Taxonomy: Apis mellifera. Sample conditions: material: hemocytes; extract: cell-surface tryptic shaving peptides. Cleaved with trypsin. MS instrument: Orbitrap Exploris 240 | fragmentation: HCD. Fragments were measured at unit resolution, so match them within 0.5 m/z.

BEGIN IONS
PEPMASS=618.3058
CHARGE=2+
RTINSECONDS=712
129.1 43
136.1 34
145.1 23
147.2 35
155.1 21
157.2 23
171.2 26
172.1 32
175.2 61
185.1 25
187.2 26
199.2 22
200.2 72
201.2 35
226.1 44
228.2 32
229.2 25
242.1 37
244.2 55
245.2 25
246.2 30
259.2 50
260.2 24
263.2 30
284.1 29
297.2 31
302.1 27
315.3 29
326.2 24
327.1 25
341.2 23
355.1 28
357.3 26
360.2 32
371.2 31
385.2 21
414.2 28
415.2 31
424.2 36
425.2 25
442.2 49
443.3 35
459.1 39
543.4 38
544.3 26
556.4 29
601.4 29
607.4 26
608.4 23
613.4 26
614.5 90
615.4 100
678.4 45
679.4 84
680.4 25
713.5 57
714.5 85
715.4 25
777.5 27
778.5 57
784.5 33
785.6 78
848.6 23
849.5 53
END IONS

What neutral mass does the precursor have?
The expression (m/z − 1.00728) × 2 evaluates to 1234.597 Da.

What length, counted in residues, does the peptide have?
Residues: 12.

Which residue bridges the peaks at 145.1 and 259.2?
With a residue mass of 114.0, asparagine (N) matches the gap of 114.1.

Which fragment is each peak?
175.2 y1; 246.2 y2; 607.4 y5; 678.4 y6; 777.5 y7; 848.6 y8; 145.1 b2; 259.2 b3; 459.1 b5; 157.2 y1-H2O; 228.2 y2-H2O; 341.2 y3-H2O; 242.1 b3-NH3; 371.2 b4-NH3; 442.2 b5-NH3

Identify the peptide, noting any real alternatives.
SGNEAVATM(+15.99)IAR
Conf.: 99%